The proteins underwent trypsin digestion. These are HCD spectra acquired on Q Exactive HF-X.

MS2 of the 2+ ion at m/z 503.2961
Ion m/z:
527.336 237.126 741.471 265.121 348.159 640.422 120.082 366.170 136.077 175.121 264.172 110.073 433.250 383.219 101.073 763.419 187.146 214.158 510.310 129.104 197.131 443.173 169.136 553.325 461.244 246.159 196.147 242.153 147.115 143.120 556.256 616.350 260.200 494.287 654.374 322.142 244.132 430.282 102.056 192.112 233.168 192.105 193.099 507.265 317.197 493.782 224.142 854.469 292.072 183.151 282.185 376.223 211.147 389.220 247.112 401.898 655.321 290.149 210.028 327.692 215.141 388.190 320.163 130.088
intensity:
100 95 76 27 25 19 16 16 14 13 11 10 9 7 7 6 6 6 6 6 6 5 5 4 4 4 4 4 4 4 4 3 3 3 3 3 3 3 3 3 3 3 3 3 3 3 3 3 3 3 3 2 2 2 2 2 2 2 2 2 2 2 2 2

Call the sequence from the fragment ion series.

The neutral mass is 1004.578 Da for the 2+ precursor at m/z 503.2961.

y series from the C-terminal end, starting value H2O + H+ (19.018):
y1 175.121: +156.103 = R
y2 246.159: +71.038 = A
y3 317.197: +71.038 = A
y4 430.282: +113.085 = L/I
y5 527.336: +97.054 = P
y6 640.422: +113.086 = L/I
y7 741.471: +101.049 = T
Gap from the last y ion to MH+: 264.11 = perhaps T + Y (order unknown)

From a start of one proton (1.007), the b ions read from the N-terminal end:
b2 265.121: +264.114 = perhaps T + Y (order unknown)
b3 366.170: +101.049 = T

These singly charged ions give only part of the sequence: {264.114}TLPLAAR. Each L may be isoleucine.

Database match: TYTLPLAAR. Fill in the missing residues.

Gap 264.114 -> TY (264.111)
Peptide mass: 1004.565 Da (calculated).

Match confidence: 0.99
Annotated peaks: 175.12 [y1+] | 246.16 [y2+] | 317.20 [y3+] | 430.28 [y4+] | 527.34 [y5+] | 264.17 [y5++] | 640.42 [y6+] | 741.47 [y7+] | 265.12 [b2+] | 366.17 [b3+] | 510.31 [y5-NH3+] | 247.11 [b2-H2O+] | 348.16 [b3-H2O+] | 461.24 [b4-H2O+] | 237.13 [a2+] | 494.29 [precursor-H2O++] | 183.15 [internal LP-CO] | 187.15 [internal TL-CO] | 197.13 [internal TL-H2O] | 211.15 [internal LP] | 215.14 [internal TL] | 282.19 [internal PLA] | 136.08 [immonium Y]